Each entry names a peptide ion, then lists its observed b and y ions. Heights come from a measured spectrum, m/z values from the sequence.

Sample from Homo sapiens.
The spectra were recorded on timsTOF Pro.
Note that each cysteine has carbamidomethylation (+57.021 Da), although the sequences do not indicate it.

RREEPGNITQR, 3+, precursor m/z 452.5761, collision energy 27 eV
    mz=286.151 int=329 b4^2
    mz=363.188 int=753 b6^2
    mz=393.217 int=729 y7^2
    mz=404.225 int=1000 y3
    mz=420.210 int=682 b7^2
    mz=442.252 int=800 b3
    mz=476.752 int=835 b8^2
    mz=517.309 int=583 y4
    mz=688.374 int=682 y6
    mz=785.426 int=547 y7
    mz=1043.512 int=141 y9

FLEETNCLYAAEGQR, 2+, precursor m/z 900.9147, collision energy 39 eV
    mz=261.160 int=1000 b2
    mz=360.199 int=445 y3
    mz=489.242 int=635 y4
    mz=519.245 int=569 b4
    mz=560.279 int=555 y5
    mz=631.316 int=453 y6
    mz=734.336 int=664 b6
    mz=794.379 int=336 y7
    mz=894.366 int=555 b7
    mz=907.463 int=540 y8
    mz=1007.450 int=226 b8
    mz=1067.494 int=182 y9
    mz=1170.514 int=482 b9
    mz=1241.551 int=285 b10
    mz=1282.584 int=788 y11
    mz=1411.627 int=438 y12
    mz=1540.670 int=657 y13

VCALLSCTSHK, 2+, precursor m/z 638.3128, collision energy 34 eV
    mz=260.106 int=298 b2
    mz=284.172 int=319 y2
    mz=331.143 int=1000 b3
    mz=371.204 int=231 y3
    mz=444.228 int=410 b4
    mz=472.251 int=290 y4
    mz=557.312 int=367 b5
    mz=632.282 int=687 y5
    mz=644.344 int=137 b6
    mz=719.314 int=869 y6
    mz=804.374 int=91 b7
    mz=832.398 int=727 y7
    mz=945.482 int=534 y8
    mz=1016.519 int=657 y9
    mz=1129.513 int=72 b10
    mz=1176.550 int=126 y10

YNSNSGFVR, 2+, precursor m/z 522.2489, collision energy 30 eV
    mz=365.146 int=243 b3
    mz=478.277 int=687 y4
    mz=565.309 int=503 y5
    mz=566.221 int=400 b5
    mz=679.352 int=303 y6
    mz=766.384 int=1000 y7
    mz=880.427 int=611 y8

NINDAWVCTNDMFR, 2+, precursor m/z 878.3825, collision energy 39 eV
    mz=228.134 int=858 b2
    mz=342.177 int=466 b3
    mz=453.228 int=438 y3
    mz=457.204 int=591 b4
    mz=528.241 int=693 b5
    mz=568.255 int=1000 y4
    mz=682.298 int=420 y5
    mz=714.321 int=597 b6
    mz=783.345 int=494 y6
    mz=813.389 int=699 b7
    mz=943.376 int=989 y7
    mz=973.420 int=375 b8
    mz=1042.444 int=915 y8
    mz=1228.524 int=807 y9
    mz=1299.561 int=483 y10
    mz=1414.588 int=216 y11
    mz=1434.578 int=193 b12
    mz=1528.631 int=244 y12